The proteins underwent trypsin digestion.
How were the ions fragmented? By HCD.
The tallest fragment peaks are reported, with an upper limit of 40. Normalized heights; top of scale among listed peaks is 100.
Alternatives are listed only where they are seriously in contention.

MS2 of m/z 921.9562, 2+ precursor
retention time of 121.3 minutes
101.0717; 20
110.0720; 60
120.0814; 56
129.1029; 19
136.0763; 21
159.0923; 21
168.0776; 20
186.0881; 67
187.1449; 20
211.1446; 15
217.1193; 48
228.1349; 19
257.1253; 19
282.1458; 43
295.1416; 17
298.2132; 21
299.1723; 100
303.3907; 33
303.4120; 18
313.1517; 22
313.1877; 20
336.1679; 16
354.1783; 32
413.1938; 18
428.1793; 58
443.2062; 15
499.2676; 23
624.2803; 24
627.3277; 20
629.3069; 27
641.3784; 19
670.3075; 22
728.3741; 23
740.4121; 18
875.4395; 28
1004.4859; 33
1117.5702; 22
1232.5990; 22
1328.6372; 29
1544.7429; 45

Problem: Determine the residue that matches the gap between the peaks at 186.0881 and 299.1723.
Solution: Spacing 113.0842 -> leucine or isoleucine (L/I), residue mass 113.0841.

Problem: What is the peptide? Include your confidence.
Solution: QGLPSQDLEFVQFHPT
Conf.: confident, 99%

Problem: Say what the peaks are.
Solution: 217.12 = y2, 354.18 = y3, 629.31 = y5, 728.37 = y6, 875.44 = y7, 1004.49 = y8, 1117.57 = y9, 1232.60 = y10, 1544.74 = y13, 186.09 = b2, 299.17 = b3, 336.17 = y3-H2O, 168.08 = b2-H2O, 282.15 = b3-NH3, 101.07 = a1, 211.14 = internal LP, 228.13 = internal VQ, 295.14 = internal PSQ-H2O, 313.15 = internal PSQ, 413.19 = internal QFH, 428.18 = internal PSQD, 670.31 = internal PSQDLE, 110.07 = imm(H), 120.08 = imm(F)